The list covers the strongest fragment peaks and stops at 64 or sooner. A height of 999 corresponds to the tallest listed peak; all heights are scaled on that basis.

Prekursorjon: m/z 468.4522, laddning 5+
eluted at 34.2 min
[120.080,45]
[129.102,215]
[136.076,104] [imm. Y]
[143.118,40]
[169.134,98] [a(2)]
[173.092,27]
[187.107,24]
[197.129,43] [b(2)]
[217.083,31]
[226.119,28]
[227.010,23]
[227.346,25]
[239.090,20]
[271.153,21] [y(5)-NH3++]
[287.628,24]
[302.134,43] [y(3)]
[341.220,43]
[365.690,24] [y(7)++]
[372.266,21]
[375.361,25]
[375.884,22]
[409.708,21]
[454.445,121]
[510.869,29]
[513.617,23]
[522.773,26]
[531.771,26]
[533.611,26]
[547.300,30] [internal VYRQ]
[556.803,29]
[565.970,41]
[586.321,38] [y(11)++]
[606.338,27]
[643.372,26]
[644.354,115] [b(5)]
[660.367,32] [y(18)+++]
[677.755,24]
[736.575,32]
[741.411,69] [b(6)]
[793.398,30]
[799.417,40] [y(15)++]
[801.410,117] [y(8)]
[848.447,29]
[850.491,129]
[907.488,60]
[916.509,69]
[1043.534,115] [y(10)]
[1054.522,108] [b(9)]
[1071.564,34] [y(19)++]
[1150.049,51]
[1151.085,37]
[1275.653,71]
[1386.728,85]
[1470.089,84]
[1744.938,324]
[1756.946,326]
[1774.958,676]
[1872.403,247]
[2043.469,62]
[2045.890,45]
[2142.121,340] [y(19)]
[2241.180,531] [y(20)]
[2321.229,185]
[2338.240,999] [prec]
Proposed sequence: PVYRQPPESLKLEAGDKKPDA (very strong)
Formula: C104H168N28O33; Matched intensity: 45%; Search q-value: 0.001; Protein's organism: Homo sapiens

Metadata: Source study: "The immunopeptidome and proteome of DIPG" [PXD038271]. The biological material was derived from Homo sapiens. Cell pellets lysed in IGEPAL buffer; serial immunoaffinity capture (BB7.2 then W6/32); acid elution, 5 kDa filter, C18 desalting, iRT spike; nanoLC-MS/MS on Q Exactive Plus, DDA, HCD. Conditions of this sample: strain: SU-DIPG35; material: cultured cells; health: diffuse intrinsic pontine glioma; medium: tumor stem medium; extract: HLA-A2 peptide pull-down (BB7.2); method: Q Exactive Plus, nanoLC-MS/MS DDA. Proteolytic digestion was not part of the sample preparation.